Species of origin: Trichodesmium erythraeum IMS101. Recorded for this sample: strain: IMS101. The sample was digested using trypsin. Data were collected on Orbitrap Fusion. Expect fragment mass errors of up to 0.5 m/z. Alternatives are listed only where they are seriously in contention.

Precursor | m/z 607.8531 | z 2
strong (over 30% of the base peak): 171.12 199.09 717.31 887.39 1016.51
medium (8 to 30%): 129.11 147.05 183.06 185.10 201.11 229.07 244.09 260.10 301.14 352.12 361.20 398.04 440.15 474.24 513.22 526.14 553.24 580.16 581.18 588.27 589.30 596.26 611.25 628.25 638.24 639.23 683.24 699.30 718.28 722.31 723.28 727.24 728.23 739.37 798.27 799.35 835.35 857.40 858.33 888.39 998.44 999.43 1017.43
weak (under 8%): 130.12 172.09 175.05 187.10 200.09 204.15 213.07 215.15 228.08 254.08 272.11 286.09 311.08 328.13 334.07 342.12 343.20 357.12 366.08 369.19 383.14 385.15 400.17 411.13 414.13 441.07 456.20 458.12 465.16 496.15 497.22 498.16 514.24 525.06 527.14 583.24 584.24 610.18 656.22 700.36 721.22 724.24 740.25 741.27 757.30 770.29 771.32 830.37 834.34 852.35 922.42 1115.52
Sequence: VVEGIENLTIK (very strong, 99%)
Formula: C54H95N13O18; Calculated mass: 1213.6918 Da; Mass error: -0.1 ppm; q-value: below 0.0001; Protein: Peptidyl-prolyl cis-trans isomerase (Tery_0511, Q118V8); Location: 237-247; Measured neutral mass: 1213.692 Da
Ions assigned: 147.05 is y1 +K | 260.10 is y2 +I | 361.20 is y3 +T | 474.24 is y4 +L | 588.27 is y5 +N | 717.31 is y6 +E | 830.37 is y7 +I | 887.39 is y8 +G | 1016.51 is y9 +E | 1115.52 is y10 +V | 199.09 is b2 +VV | 328.13 is b3 +E | 385.15 is b4 +G | 498.16 is b5 +I | 129.11 is y1-H2O | 456.20 is y4-H2O | 723.28 is b7-H2O | 171.12 is a2 | 357.12 is a4 | 589.30 is y5 iso1 | 718.28 is y6 iso1 | 888.39 is y8 iso1 | 1017.43 is y9 iso1